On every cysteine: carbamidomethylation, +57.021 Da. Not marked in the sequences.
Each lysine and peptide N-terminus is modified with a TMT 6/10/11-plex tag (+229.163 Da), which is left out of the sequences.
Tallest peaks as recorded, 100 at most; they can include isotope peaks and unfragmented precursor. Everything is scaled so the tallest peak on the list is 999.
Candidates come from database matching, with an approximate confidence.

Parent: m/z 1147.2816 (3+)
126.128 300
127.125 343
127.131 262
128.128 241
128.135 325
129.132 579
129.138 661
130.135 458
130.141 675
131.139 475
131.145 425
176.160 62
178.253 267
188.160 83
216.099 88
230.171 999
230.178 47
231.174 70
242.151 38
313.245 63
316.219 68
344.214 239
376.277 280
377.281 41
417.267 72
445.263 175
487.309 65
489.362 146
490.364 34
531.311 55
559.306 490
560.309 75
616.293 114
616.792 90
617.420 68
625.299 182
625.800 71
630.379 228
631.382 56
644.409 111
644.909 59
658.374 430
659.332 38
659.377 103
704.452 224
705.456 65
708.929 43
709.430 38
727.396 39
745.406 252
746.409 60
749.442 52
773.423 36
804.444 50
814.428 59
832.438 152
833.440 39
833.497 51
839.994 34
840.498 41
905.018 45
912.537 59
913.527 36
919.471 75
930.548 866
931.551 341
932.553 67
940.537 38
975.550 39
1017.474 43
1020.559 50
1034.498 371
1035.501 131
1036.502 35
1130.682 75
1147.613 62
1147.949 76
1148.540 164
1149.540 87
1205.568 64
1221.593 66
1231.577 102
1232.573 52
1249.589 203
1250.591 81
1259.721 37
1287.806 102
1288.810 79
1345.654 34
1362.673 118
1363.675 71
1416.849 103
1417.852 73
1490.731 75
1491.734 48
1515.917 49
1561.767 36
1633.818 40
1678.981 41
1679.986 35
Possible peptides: {"NTNVSSSDNTLQAAEYVEKPESQLK": "99%"}
Modified residues: only the fixed ones
Calculated mass: 3438.8087 Da
Bonds covered: 22 of 24
Organism: Desulfitobacterium hafniense
Precursor neutral mass: 3438.823 Da
Matched peaks: 230.171 -> whole tag | 930.548 -> y6 | 130.141 -> tag reporter | 129.138 -> tag reporter | 129.132 -> tag reporter | 559.306 -> b3 | 131.139 -> tag reporter | 130.135 -> tag reporter | 658.374 -> b4 | 131.145 -> tag reporter | 1034.498 -> b8 | 127.125 -> tag reporter | 931.551 -> y6 isotope | 128.135 -> tag reporter | 126.128 -> tag reporter | 376.277 -> y1 | 127.131 -> tag reporter | 745.406 -> b5 | 128.128 -> tag reporter | 344.214 -> b1 | 630.379 -> a4 | 704.452 -> y4 | 1249.589 -> b10 | 445.263 -> b2 | 832.438 -> b6 | 489.362 -> y2 | 1035.501 -> b8 isotope | 1362.673 -> b11 | 644.409 -> y7++ | 1416.849 -> y8 | 659.377 -> b4 isotope | 1287.806 -> y7 | 1231.577 -> b10-H2O | 216.099 -> int. TN | 1250.591 -> b10 isotope | 1288.810 -> y7 isotope | 560.309 -> b3 isotope | 919.471 -> b7 | 1490.731 -> b12 | 1417.852 -> y8 isotope | 417.267 -> a2 | 1363.675 -> b11 isotope | 231.174 -> whole tag isotope | 316.219 -> a1 | 617.420 -> y3 | 932.553 -> y6 2nd isotope | 1221.593 -> a10 | 487.309 -> int. EK | 705.456 -> y4 isotope | 746.409 -> b5 isotope | 814.428 -> b6-H2O | 912.537 -> y6-H2O | 644.909 -> y7++ isotope | 631.382 -> a4 isotope | 531.311 -> a3 | 1232.573 -> b10-H2O isotope | 749.442 -> int. YVEK | 833.497 -> y5 | 804.444 -> a6 | 1515.917 -> y9 | 1491.734 -> b12 isotope | 708.929 -> y8++ | 1017.474 -> b8-NH3 | 377.281 -> y1 isotope | 840.498 -> y10++ isotope | 1678.981 -> y10 | 833.440 -> b6 isotope | 727.396 -> b5-H2O | 975.550 -> y13++ | 242.151 -> int. LQ | 709.430 -> y8++ isotope | 913.527 -> y6-NH3 | 1561.767 -> b13 | 1036.502 -> b8 2nd isotope | 1679.986 -> y10 isotope | 1345.654 -> b11-NH3 | 839.994 -> y10++ | 490.364 -> y2 isotope

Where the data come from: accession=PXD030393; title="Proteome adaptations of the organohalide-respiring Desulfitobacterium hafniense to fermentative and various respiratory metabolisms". Taxon: Desulfitobacterium hafniense DCB-2. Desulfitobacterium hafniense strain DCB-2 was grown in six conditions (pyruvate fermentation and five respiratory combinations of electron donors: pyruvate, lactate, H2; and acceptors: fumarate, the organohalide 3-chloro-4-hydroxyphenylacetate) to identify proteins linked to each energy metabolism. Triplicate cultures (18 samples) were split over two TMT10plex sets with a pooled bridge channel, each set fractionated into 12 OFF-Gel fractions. The sample: strain: DCB-2; material: cells; extract: OFF-Gel peptide fraction; fraction: 02. Protease for the digest: trypsin. The fragmentation method was HCD, and the measurements were made on Orbitrap Fusion Lumos.